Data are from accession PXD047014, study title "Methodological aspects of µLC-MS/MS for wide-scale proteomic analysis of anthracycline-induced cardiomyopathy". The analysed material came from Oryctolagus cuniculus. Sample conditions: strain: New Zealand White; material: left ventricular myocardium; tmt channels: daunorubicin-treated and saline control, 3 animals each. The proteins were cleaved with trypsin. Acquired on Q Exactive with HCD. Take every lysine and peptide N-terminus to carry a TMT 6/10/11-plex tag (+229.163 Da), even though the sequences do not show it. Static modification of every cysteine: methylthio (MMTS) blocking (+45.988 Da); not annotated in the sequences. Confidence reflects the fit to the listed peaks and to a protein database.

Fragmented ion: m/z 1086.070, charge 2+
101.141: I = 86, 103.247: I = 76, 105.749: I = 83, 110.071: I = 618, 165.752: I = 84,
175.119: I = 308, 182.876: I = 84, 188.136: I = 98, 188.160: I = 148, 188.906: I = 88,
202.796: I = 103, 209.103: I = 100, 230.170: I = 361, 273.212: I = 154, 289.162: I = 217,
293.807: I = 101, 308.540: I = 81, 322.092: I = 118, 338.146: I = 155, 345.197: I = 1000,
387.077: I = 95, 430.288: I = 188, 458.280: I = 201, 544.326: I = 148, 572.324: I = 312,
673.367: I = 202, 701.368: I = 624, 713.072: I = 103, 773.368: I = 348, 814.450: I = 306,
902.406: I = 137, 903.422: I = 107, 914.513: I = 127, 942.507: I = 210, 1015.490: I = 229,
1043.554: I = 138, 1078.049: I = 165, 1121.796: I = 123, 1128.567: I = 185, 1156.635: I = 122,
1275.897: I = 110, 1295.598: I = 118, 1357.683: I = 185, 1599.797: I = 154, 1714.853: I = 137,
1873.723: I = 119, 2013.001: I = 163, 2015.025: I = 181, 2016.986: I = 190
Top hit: DLNELQTLIEAHFENR
Confidence: high
Mods: only the fixed ones; Monoisotopic mass: 2170.1221 Da; Explained intensity: 69%; Backbone bonds with an ion: 12 of 15; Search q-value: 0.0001; Measured neutral mass: 2170.125 Da; Order not shown by the fragments: A11-E14
Annotation:
* 110.071 = imm H
* 175.119 = y1
* 209.103 = AH internal
* 230.170 = cleaved tag
* 289.162 = y2
* 338.146 = EAH internal
* 345.197 = b1
* 430.288 = a2
* 458.280 = b2
* 544.326 = a3
* 572.324 = b3
* 673.367 = a4
* 701.368 = b4
* 773.368 = y6
* 814.450 = b5
* 902.406 = y7
* 914.513 = a6
* 942.507 = b6
* 1015.490 = y8
* 1043.554 = b7
* 1128.567 = y9
* 1156.635 = b8
* 1357.683 = y11
* 1599.797 = y13